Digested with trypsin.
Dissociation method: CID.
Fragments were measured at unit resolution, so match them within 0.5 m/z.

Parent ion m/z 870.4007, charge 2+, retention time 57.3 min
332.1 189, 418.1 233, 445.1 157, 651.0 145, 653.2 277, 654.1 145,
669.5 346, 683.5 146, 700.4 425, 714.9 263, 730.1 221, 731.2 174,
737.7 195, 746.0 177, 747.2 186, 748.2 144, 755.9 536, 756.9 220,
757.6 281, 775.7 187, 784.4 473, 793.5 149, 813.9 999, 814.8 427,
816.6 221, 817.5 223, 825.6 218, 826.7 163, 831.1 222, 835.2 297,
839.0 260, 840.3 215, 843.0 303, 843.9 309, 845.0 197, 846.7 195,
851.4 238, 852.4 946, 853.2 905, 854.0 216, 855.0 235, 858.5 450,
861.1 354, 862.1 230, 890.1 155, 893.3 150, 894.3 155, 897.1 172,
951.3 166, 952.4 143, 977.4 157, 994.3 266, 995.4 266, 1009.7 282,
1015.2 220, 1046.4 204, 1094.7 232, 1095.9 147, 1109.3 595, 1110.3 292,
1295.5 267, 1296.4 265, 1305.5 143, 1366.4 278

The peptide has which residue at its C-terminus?
Lysine, K.

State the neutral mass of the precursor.
Neutral mass: 1738.787 Da; formula: (m/z − 1.00728) × 2.

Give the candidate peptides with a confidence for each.
#1 IPYAWDTC(cam)SDIVGDK, probability 0.99

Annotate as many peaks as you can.
- 418.1: y4
- 445.1: b4
- 746.0: b6
- 813.9: y14++
- 861.1: p-H2O++
- 893.3: y8
- 994.3: y9
- 1109.3: y10
- 1110.3: y10 isotope
- 1295.5: y11
- 1296.4: y11 isotope
- 1366.4: y12

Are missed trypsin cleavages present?
None present.